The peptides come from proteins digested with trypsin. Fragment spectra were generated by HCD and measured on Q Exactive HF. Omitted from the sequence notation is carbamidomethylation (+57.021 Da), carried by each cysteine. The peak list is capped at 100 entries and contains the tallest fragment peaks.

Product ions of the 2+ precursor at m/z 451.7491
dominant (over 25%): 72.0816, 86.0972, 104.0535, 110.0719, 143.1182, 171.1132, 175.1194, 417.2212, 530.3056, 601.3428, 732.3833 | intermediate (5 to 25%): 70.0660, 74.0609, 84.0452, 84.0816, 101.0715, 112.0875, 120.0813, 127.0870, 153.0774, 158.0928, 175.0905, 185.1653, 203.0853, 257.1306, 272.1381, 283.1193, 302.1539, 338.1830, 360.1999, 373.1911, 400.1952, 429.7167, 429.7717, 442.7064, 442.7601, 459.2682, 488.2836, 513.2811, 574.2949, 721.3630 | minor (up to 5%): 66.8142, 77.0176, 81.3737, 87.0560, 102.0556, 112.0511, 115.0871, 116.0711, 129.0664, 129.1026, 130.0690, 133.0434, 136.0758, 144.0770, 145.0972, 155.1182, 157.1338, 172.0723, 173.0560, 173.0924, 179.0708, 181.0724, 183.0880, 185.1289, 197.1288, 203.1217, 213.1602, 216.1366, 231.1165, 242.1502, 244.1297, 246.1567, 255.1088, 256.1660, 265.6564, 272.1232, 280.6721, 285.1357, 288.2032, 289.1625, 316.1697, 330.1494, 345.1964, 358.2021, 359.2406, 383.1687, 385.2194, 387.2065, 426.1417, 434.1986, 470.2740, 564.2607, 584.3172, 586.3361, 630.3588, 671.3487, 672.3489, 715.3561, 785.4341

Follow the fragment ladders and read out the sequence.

The precursor ion (m/z 451.7491, charge 2+) has a neutral mass of 901.484 Da.

Beginning at water plus a proton (19.018), read the y ions from the C-terminus:
y1 175.1194: +156.1016 = R
y2 289.1625: +114.0431 = N
y3 360.1999: +71.0374 = A
y4 417.2212: +57.0213 = G
y5 530.3056: +113.0844 = L/I
y6 601.3428: +71.0372 = A
y7 732.3833: +131.0405 = M
From the final y ion to the full peptide (MH+): 170.11 = maybe A + V, or G + L/I; order not shown

b ions: N-terminus first, starting mass one proton (1.007):
b2 171.1132: +170.1059 = maybe A + V, or G + L/I; order not shown
b3 302.1539: +131.0407 = M
b4 373.1911: +71.0372 = A

Together the steps give (170.1059 Da)MALGANR, with each open stretch written as its mass. Any L could be I.

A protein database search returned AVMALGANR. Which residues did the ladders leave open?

AV weighs 170.106, for the gap of 170.1059.
Calculated mass 901.480 Da; observed 901.484 Da.

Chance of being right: 0.99
Ions assigned: [(175.1194, "y1"), (289.1625, "y2"), (360.1999, "y3"), (417.2212, "y4"), (530.3056, "y5"), (265.6564, "y5++"), (601.3428, "y6"), (732.3833, "y7"), (171.1132, "b2"), (302.1539, "b3"), (373.1911, "b4"), (158.0928, "y1-NH3"), (272.1381, "y2-NH3"), (400.1952, "y4-NH3"), (513.2811, "y5-NH3"), (584.3172, "y6-NH3"), (715.3561, "y7-NH3"), (143.1182, "a2"), (345.1964, "a4"), (101.0715, "internal GA-CO"), (129.0664, "internal GA"), (157.1338, "internal AL-CO"), (175.0905, "internal MA-CO"), (185.1289, "internal AL"), (203.0853, "internal MA"), (203.1217, "internal VM-CO"), (231.1165, "internal VM"), (242.1502, "internal ALG"), (316.1697, "internal MAL"), (72.0816, "imm. V"), (86.0972, "imm. L/I"), (87.0560, "imm. N"), (104.0535, "imm. M"), (112.0875, "imm. R-NH3")]